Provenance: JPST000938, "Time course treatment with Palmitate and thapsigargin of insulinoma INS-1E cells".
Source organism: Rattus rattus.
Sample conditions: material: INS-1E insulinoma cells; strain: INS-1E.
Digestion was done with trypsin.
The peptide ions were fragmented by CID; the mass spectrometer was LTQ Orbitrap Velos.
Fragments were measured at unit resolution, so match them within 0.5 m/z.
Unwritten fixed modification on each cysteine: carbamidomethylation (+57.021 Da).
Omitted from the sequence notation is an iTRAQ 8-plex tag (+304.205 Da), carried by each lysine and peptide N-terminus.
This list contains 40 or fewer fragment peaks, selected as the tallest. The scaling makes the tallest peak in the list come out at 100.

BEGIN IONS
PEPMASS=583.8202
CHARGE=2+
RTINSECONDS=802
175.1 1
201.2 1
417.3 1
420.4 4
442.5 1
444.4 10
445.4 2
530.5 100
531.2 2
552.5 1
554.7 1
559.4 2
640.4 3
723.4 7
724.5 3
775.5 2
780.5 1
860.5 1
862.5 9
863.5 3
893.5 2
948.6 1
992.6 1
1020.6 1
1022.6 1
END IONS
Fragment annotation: y1 +R at 175.1, y4 +GIV at 444.4, b4 at 723.4, b5 +G at 780.5, b6 +I at 893.5, b7 +V at 992.6, y4 M+1 at 445.4, b4 M+1 at 724.5
Peptide call: SSEDGIVR
Est. probability: 90%
Also possible: none in contention
PTMs: only the fixed ones
Theoretical neutral mass: 1165.6246 Da
Error: +1.1 ppm
Share of listed intensity explained: 17%
Measured neutral mass: 1165.626 Da